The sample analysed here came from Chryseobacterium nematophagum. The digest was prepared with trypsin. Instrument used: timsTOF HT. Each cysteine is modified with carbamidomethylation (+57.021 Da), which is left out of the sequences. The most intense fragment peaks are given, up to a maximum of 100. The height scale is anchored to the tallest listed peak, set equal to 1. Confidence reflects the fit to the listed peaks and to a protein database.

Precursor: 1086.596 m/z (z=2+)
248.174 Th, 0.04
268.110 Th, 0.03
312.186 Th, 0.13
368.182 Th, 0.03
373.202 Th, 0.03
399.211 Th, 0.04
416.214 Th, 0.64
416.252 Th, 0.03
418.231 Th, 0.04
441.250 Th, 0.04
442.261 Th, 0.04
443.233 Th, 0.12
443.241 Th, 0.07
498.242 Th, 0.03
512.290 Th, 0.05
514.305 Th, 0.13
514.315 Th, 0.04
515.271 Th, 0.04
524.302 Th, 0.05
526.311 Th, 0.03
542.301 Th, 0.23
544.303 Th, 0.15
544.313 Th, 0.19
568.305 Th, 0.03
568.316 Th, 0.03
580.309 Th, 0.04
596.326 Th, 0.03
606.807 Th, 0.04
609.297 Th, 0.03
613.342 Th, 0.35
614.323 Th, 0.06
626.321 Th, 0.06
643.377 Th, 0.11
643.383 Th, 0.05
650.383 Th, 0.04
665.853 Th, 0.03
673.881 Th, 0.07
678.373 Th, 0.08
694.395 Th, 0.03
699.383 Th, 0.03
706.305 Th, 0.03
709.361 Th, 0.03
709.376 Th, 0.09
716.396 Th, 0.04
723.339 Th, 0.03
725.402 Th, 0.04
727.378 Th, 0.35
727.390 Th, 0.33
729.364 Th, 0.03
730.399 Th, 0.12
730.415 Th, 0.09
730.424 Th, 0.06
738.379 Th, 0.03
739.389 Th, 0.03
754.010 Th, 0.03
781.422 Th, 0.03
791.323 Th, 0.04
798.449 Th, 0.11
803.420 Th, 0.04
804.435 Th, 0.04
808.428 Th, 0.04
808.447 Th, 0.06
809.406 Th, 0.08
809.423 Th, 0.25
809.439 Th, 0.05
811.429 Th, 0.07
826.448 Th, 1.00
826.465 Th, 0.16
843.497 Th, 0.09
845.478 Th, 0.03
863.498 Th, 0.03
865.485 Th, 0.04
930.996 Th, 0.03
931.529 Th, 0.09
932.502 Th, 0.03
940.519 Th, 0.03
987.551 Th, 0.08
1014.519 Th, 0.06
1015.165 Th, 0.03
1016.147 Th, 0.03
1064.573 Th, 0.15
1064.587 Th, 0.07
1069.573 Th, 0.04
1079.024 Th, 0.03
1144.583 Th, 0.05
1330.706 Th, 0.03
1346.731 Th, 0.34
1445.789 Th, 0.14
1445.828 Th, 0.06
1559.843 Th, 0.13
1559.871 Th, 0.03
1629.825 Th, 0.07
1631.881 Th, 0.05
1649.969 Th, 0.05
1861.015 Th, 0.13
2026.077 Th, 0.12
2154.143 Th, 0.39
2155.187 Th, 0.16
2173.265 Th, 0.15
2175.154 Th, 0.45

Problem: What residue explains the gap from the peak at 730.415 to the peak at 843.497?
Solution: The match is leucine or isoleucine (L/I): gap 113.082, residue mass 113.084.

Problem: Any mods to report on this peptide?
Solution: No modifications to list.

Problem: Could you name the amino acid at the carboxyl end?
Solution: Lysine (K).

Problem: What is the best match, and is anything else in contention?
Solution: {"TPLMVANVPYGSVLSVKPGDK": "99%"}

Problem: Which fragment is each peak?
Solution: 416.214 [y4] | 544.313 [y5] | 643.377 [y6] | 730.415 [y7] | 843.497 [y8] | 1346.731 [y13] | 673.881 [y13++] | 1445.789 [y14] | 1559.843 [y15] | 865.485 [y17++] | 1861.015 [y18] | 930.996 [y18++] | 987.551 [y19++] | 312.186 [b3] | 443.233 [b4] | 542.301 [b5] | 613.342 [b6] | 727.378 [b7] | 826.448 [b8] | 2026.077 [b20] | 826.465 [y8-NH3] | 1069.573 [y11-NH3] | 709.376 [b7-H2O] | 808.447 [b8-H2O] | 809.423 [b8-NH3] | 514.305 [a5] | 699.383 [a7] | 441.250 [internal PLMV] | 512.290 [internal PLMVA]

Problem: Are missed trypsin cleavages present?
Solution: Zero.

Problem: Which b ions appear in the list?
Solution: b3, b4, b5, b6, b7, b8 and b20.

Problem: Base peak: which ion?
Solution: The annotation at m/z 826.448 is b8, which stands for the first 8 residues (TPLMVANV), charge 1+.

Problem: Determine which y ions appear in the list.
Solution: y4, y5, y6, y7, y8, y13, y14, y15, y17, y18 and y19.